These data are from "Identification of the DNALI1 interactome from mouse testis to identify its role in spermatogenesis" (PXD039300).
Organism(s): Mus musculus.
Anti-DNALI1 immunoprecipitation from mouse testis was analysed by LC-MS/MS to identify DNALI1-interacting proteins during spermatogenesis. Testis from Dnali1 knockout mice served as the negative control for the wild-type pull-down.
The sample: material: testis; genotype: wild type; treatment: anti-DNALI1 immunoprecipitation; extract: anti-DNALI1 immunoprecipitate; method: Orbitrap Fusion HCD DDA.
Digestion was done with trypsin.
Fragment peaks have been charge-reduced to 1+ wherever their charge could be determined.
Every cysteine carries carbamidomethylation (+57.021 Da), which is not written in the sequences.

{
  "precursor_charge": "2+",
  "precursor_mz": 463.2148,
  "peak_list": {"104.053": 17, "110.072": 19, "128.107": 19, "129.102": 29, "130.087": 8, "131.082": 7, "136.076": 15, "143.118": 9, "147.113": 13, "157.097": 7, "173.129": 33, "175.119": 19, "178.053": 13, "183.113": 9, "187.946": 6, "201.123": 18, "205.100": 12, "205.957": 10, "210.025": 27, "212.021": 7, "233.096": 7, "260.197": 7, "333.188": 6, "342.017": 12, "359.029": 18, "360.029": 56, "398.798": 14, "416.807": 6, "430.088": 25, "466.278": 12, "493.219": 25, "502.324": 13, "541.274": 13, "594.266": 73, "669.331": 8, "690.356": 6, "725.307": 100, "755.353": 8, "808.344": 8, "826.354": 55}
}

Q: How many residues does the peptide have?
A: Peptide length = 8 residues.

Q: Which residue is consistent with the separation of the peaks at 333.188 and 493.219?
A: Observed 160.031, residue mass 160.031, matched to cysteine (C) with carbamidomethylation.

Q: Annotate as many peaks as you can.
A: {"y1 +R": 175.119, "y3 +SA": 333.188, "y4 +C": 493.219, "y5 +T": 594.266, "y6 +M": 725.307, "y7 +T": 826.354, "b2 +VT": 201.123, "y7-H2O": 808.344, "b2-H2O": 183.113, "a2": 173.129, "internal TM-CO": 205.100, "internal TM": 233.096, "imm M": 104.053}

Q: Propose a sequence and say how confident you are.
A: VTMTCSAR
Confidence: very high